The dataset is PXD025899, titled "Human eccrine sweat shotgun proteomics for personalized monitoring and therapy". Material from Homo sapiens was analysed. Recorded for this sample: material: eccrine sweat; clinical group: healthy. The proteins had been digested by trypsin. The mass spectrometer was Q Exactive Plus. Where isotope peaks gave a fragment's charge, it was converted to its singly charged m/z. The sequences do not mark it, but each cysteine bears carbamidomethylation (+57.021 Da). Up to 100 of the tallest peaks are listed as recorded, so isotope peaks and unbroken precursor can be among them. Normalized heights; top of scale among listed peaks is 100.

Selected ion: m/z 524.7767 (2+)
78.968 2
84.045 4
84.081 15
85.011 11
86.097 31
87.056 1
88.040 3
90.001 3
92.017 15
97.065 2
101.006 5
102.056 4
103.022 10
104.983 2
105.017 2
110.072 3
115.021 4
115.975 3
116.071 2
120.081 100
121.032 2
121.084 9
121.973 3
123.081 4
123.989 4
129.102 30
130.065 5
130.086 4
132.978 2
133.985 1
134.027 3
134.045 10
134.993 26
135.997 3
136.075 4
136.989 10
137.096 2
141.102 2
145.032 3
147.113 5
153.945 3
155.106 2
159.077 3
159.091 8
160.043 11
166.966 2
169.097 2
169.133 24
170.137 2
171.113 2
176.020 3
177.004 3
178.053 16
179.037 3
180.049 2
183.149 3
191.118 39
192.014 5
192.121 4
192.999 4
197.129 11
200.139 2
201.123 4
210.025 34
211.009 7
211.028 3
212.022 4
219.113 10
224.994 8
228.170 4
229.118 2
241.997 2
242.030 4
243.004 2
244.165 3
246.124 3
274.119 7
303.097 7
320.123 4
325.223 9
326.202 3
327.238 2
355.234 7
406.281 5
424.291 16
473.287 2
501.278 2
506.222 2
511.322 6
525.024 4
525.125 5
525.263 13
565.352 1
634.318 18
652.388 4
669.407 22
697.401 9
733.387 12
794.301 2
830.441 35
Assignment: FAPVKVSWD (secure)
PTMs: none
Precursor mass error: -0.1 ppm
Share of listed intensity explained: 39%
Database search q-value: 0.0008
Protein match: Putative phospholipase B-like 2 (PLBD2, Q8NHP8)
Taxon: Homo sapiens
Annotation:
  120.08 immonium F
  191.12 a2
  830.44 y7
  634.32 y5
  424.29 internal PVKV
  84.08 immonium K-NH3
  733.39 y6
  134.05 y1
  219.11 b2
  121.08 immonium F isotope
  697.40 internal PVKVSW
  325.22 internal PVK
  159.09 immonium W
  511.32 internal PVKVS
  320.12 y2
  192.12 a2 isotope
  88.04 immonium D
  501.28 internal KVSW
  327.24 internal VKV
  506.22 y4